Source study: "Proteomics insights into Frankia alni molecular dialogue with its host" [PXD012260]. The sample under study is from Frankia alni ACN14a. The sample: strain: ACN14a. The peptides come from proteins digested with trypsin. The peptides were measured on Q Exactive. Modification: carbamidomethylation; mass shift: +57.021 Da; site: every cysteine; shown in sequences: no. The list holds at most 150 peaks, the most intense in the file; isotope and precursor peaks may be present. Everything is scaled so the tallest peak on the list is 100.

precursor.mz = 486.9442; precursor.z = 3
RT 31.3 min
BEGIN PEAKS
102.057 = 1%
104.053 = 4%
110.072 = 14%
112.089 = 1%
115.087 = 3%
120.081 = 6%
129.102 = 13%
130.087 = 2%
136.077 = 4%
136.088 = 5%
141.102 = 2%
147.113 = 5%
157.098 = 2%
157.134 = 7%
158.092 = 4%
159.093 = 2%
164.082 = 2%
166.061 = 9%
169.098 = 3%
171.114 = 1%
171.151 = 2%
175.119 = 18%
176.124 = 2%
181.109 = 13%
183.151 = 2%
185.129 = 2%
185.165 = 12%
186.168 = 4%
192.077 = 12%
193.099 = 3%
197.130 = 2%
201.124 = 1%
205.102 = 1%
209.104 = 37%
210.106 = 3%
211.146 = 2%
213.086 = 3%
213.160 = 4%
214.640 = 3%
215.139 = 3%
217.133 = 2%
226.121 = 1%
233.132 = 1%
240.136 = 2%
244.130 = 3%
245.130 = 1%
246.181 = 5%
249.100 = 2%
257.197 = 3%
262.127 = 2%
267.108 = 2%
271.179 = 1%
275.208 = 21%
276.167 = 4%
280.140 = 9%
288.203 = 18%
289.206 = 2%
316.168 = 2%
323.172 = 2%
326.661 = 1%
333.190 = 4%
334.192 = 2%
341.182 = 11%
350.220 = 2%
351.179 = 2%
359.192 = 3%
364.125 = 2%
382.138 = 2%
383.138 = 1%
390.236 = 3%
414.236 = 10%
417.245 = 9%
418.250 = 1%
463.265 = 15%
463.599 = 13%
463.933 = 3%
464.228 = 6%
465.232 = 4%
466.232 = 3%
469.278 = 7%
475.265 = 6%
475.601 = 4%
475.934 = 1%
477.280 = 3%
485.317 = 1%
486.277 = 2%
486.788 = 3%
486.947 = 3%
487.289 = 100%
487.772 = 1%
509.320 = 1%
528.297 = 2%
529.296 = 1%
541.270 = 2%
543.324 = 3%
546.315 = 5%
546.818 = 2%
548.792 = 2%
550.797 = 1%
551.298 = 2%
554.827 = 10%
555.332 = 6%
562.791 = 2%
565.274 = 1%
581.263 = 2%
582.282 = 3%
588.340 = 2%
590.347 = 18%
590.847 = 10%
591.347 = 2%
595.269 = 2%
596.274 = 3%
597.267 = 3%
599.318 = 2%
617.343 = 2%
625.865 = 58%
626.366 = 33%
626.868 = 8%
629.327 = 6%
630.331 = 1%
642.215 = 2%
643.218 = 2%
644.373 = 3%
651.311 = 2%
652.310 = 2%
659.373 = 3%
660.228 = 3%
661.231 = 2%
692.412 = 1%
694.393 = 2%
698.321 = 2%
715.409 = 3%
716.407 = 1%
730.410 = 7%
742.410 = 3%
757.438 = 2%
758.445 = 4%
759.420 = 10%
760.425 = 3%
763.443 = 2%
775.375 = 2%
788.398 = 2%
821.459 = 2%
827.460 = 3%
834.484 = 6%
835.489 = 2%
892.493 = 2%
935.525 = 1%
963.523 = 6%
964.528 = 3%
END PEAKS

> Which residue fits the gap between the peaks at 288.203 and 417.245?
The interval measures 129.042 and matches glutamate (E), residue mass 129.043.

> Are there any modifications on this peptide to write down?
No, there is none to report.

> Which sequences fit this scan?
AHAAPLRIPDEIR, 99%

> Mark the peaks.
- 102.06: E immonium
- 110.07: H immonium
- 112.09: R-NH3 immonium
- 141.10: AP-CO internal
- 158.09: y1-NH3
- 169.10: AP internal
- 175.12: y1
- 176.12: y1 isotope
- 181.11: a2
- 183.15: PL-CO internal
- 209.10: b2
- 210.11: b2 isotope
- 211.15: PL internal
- 213.09: PD internal
- 240.14: AAP internal
- 262.13: b3-H2O
- 271.18: y2-NH3
- 280.14: b3
- 288.20: y2
- 289.21: y2 isotope
- 351.18: b4
- 417.25: y3
- 418.25: y3 isotope
- 463.27: y12^3+
- 463.60: y12^3+ isotope
- 463.93: y12^3+ 2nd isotope
- 486.95: p^3+
- 546.32: y9-NH3^2+
- 546.82: y9-NH3^2+ isotope
- 554.83: y9^2+
- 555.33: y9^2+ isotope
- 590.35: y10^2+
- 590.85: y10^2+ isotope
- 591.35: y10^2+ 2nd isotope
- 625.87: y11^2+
- 626.37: y11^2+ isotope
- 626.87: y11^2+ 2nd isotope
- 629.33: y5
- 630.33: y5 isotope
- 692.41: PLRIPD internal
- 694.39: y12^2+
- 742.41: y6
Likely co-fragmented peptide: FPAAVQDVK [z=2] - y1 147.11, b2 245.13, y2 246.18, b3 316.17, y5 588.34, y6 659.37, y7 730.41, y8 827.46